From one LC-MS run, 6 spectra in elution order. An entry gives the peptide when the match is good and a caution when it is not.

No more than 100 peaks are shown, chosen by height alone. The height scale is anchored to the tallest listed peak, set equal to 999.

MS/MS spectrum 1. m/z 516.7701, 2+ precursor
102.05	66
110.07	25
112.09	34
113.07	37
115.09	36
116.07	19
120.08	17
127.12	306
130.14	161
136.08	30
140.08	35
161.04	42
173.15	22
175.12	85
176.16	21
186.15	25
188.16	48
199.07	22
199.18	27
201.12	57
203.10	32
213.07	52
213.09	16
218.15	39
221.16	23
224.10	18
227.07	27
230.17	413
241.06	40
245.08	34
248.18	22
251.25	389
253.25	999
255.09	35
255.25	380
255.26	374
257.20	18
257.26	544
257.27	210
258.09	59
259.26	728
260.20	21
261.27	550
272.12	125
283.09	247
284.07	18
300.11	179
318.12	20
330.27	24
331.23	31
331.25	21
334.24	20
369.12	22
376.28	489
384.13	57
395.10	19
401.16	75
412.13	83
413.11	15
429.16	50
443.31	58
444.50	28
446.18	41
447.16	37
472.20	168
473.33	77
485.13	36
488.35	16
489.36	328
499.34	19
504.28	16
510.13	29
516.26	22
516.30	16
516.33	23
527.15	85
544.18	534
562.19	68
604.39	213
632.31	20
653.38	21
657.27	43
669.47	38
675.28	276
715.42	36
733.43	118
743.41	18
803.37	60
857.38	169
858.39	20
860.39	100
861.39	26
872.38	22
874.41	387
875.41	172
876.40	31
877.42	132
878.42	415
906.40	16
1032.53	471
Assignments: 102.05 [Imm-E]; 127.12 [reporter ion]; 130.14 [reporter ion]; 230.17 [intact tag]; 376.28 [y1]; 489.36 [y2]; 604.39 [y3]; 657.27 [b6]; 715.42 [y4-H2O]; 733.43 [y4]
Leading candidate: [+42.0106]-ADAEDLK[+229.1629]
Match confidence: more likely than not, 70%
Measured neutral mass: 1031.526 Da

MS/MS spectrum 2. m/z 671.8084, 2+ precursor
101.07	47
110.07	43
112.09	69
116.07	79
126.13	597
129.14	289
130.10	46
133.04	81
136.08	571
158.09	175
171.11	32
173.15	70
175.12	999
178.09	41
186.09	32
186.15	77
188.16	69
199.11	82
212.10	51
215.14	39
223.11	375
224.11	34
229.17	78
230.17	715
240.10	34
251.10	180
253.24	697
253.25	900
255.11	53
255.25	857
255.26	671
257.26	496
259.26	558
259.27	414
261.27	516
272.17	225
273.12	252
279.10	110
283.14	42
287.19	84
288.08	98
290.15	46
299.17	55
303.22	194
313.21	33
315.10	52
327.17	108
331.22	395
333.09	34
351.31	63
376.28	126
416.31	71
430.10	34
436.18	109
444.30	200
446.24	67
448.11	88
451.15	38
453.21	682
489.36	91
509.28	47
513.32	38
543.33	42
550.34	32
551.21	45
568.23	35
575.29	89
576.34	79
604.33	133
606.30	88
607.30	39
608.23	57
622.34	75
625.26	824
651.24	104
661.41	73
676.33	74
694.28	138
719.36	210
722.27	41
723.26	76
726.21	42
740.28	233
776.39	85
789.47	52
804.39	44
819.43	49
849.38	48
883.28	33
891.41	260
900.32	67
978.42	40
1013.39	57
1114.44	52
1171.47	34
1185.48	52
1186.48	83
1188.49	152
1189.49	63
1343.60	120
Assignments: 112.09 [Imm-R-NH3]; 126.13 [reporter ion]; 129.14 [reporter ion]; 133.04 [Imm-C(cam)]; 136.08 [Imm-Y]; 158.09 [y1-NH3]; 175.12 [y1]; 230.17 [intact tag]; 273.12 [y2-NH3]; 290.15 [y2]; 303.22 [a1]; 331.22 [b1]; 416.31 [a2]; 436.18 [y3-NH3]; 444.30 [b2]; 451.15 [internal-GDYD]; 453.21 [y3]; 551.21 [y4-NH3]; 568.23 [y4]; 576.34 [a3]; 604.33 [b3]; 608.23 [y5-NH3]; 625.26 [y5]; 722.27 [y6-NH3]
Leading candidate: [+229.1629]-TLC[+57.0215]NGDYDR
Match confidence: almost certain, 98%
Formula: C52[13C]4H88N15[15N]O20S | Intensity explained: 39% | Protein: Copine-8 (MGAL_10B008809, A0A8B6FRD8) | Location: 206-214 | Measured neutral mass: 1341.602 Da | Order taken from the database: none

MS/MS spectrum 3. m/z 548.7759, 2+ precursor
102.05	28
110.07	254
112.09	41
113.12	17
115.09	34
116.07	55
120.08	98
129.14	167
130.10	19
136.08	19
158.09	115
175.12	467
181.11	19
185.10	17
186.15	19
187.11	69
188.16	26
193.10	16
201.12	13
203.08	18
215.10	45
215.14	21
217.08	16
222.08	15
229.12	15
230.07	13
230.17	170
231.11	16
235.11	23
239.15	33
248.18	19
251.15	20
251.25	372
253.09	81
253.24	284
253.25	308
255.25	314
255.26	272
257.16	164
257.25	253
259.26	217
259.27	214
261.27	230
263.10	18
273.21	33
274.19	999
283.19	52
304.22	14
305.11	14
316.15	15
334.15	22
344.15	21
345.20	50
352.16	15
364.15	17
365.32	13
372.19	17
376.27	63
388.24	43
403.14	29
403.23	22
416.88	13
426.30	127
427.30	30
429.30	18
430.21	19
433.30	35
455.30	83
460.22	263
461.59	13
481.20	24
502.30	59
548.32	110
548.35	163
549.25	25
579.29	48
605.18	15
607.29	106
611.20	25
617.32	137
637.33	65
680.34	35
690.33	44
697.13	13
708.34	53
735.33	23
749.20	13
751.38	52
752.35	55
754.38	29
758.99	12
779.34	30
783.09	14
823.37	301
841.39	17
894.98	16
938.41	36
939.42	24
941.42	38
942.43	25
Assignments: 112.09 [Imm-R-NH3]; 120.08 [Imm-F]; 129.14 [reporter ion]; 158.09 [y1-NH3]; 175.12 [y1]; 230.17 [intact tag]; 257.16 [y2-NH3]; 274.19 [y2]; 316.15 [internal-TDV]; 345.20 [b1]; 364.15 [internal-DFT]; 372.19 [y3-NH3]; 460.22 [b2]; 579.29 [a3]; 607.29 [b3]; 637.33 [y5]; 680.34 [a4]; 690.33 [b4-H2O]; 708.34 [b4]; 735.33 [y6-NH3]; 752.35 [y6]; 823.37 [b5]
Leading candidate: [+229.1629]-DDFTDVR
Match confidence: more likely than not, 80%
Measured neutral mass: 1095.537 Da

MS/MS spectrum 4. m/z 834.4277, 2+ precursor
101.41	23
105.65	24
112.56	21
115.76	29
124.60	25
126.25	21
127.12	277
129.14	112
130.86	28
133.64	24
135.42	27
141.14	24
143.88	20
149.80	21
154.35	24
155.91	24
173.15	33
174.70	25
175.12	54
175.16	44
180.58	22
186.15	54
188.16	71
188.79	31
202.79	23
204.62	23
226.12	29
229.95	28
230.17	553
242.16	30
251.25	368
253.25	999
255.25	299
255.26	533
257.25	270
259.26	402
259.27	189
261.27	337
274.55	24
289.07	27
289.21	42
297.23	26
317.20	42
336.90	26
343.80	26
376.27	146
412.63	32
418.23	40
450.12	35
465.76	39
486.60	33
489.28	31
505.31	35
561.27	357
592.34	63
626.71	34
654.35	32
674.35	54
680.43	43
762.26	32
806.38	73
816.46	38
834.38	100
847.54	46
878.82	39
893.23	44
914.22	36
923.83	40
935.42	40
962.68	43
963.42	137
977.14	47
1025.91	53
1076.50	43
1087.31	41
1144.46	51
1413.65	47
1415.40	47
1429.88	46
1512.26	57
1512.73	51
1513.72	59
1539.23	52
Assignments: 127.12 [reporter ion]; 129.14 [reporter ion]; 230.17 [intact tag]; 289.21 [a1]; 317.20 [b1]; 376.27 [y1]; 505.31 [y2]; 561.27 [b3]; 592.34 [y3]; 674.35 [b4]; 816.46 [y5-H2O]; 935.42 [a6]; 963.42 [b6]; 1076.50 [b7]
Leading candidate: [+229.1629]-SEDIC[+57.0215]EISEK[+229.1629]
Match confidence: highly likely, 90%
Formula: C64[13C]8H120N14[15N]2O26S | Intensity explained: 26% | Protein: Vacuolar protein sorting-associated protein 72 homolog (MGAL_10B093571, A0A8B6DQR4) | Location: 380-389 | Measured neutral mass: 1666.841 Da | Order taken from the database: E2-D3, C5-E6

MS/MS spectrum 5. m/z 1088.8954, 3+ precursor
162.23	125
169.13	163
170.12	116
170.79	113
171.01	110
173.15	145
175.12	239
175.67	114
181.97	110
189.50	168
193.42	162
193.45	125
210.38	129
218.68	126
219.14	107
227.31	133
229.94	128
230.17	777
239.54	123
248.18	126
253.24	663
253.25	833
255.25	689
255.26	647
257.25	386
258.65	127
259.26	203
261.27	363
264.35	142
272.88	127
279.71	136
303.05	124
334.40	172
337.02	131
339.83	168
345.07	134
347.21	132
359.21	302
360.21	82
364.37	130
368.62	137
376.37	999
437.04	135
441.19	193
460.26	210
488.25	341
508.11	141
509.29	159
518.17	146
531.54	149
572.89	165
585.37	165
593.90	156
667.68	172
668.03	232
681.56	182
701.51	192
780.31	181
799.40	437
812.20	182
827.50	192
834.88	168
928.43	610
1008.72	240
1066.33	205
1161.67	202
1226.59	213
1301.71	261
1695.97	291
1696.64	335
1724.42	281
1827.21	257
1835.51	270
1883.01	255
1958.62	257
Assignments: 175.12 [y1]; 230.17 [intact tag]; 359.21 [b1]; 360.21 [b1 M+1]; 460.26 [a2]; 488.25 [b2]; 585.37 [y5]; 799.40 [b5]; 928.43 [b6]; 1883.01 [y14]
Leading candidate: [+229.1629]-EEPVDEPVEEPEEQK[+229.1629]ITENPVLTR
Match confidence: highly likely, 85%
Formula: C136[13C]8H232N32[15N]2O51 | Intensity explained: 19% | Protein: LEM domain-containing protein (MGAL_10B036253, A0A8B6C2F3) | Location: 189-212 | Measured neutral mass: 3263.664 Da | Order taken from the database: P3-D5, P7-E10, P11-N19, P20-T23

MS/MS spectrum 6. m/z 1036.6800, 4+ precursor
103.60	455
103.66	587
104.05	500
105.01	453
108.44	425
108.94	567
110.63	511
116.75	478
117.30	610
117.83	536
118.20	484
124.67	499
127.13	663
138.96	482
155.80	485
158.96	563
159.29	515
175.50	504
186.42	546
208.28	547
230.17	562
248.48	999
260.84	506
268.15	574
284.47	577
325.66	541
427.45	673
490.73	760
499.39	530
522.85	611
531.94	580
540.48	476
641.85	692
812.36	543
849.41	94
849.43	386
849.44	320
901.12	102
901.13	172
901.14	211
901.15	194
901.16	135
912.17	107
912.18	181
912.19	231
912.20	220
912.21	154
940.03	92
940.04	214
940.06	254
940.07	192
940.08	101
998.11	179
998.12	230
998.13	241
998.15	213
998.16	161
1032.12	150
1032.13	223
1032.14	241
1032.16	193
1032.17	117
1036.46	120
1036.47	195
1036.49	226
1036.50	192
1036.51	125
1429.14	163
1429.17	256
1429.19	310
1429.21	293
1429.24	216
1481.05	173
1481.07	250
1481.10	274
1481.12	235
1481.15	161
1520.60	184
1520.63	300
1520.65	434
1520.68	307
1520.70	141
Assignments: nothing assigned
Leading candidate: no reliable match
Measured neutral mass: 4142.691 Da

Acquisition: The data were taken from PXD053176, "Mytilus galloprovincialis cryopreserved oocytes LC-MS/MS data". Source species: Mytilus galloprovincialis. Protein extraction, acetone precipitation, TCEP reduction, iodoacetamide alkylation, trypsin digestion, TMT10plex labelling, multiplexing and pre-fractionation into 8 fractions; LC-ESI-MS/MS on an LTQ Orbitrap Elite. Sample conditions: material: oocytes; multiplexed conditions: seawater control, DMSO 1.5 M, ethylene glycol 1.5 M, each cryoprotectant with flash freezing or monitored slow freezing; fraction: 1. Digestion was done with trypsin. The peptides were measured on LTQ Orbitrap Elite.